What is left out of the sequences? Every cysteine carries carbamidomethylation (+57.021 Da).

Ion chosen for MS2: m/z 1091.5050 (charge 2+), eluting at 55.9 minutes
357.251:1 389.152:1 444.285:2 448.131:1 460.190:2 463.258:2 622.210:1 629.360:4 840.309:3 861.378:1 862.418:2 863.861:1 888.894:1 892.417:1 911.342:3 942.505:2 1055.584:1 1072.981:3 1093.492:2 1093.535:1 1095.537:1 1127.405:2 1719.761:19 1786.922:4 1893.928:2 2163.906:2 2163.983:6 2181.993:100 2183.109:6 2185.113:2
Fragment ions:
357.25	y3
444.29	y4
629.36	y6
942.51	y9
1055.58	y10
389.15	b3
460.19	b4
840.31	b7
911.34	b8
1127.41	b10
2181.99	prec
Top hit: ECVACGYADTLNAQGQSIPK - very likely, 90%
PTMs: only the fixed ones | Intensity explained: 67% | Backbone bonds with an ion: 9 of 19 | Precursor neutral mass: 2180.995 Da

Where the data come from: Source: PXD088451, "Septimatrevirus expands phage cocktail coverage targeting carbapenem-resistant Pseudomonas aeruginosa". For digestion, trypsin was used. The data come from timsTOF HT.